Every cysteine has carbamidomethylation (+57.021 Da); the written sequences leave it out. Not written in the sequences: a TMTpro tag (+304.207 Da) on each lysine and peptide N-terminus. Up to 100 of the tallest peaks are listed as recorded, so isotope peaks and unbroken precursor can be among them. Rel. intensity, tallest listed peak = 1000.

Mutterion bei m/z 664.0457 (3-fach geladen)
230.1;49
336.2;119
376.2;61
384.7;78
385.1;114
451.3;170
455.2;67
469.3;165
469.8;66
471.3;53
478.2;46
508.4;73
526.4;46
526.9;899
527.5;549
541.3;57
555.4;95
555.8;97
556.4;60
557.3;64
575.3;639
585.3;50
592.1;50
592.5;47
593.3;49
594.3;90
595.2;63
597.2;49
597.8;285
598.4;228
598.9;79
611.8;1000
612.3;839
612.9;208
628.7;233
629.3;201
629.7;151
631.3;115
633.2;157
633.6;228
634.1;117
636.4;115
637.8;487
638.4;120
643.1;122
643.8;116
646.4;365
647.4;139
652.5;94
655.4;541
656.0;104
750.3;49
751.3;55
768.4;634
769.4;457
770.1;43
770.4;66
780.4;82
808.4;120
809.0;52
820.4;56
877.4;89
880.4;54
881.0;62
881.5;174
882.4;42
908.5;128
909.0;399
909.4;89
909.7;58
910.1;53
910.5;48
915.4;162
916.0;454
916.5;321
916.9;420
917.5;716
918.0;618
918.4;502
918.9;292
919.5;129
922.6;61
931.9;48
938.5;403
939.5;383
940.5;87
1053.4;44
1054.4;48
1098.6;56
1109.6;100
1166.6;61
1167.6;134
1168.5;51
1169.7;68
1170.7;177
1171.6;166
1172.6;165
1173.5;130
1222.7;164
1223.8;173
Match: AKEDGIPPAAAADR
Match probability: 99%
Elemental formula: C74[13C]14H146N20[15N]4O27
Monoisotopic mass: 1989.1140 Da
Matched intensity: 28%
Backbone bonds with an ion: 7 of 13
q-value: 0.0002
Protein match: Valine dehydrogenase (KY5_3884, A0A291QB91)
Taxon: Streptomyces formicae
Measured neutral mass: 1989.115 Da
Residues the ladder does not order: K2-E3, P8-D13
Marked peaks:
- 611.8: b6++
- 526.9: b4++
- 768.4: y8
- 527.5: y11++
- 938.5: y10
- 909.0: b13++
- 881.5: y9
- 469.3: b3++
- 1222.7: b6
- 808.4: b2 or y13++
- 336.2: y7++
- 385.1: y8++
- 1109.6: b5
- 555.4: b5++
- 780.4: b10++ or a2
- 557.3: y6-NH3
- 376.2: b1
- 1053.4: y11
- 882.4: y9 isotope

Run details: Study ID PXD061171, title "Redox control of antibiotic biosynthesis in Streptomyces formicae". The analysed material came from Streptomyces formicae. The sample: material: whole-cell biomass; medium: SFM agar; time: 5 days growth. The proteins underwent trypsin digestion. Spectra were recorded on Orbitrap Eclipse using CID fragmentation. Fragment masses are of low resolution, good to about 0.5 m/z.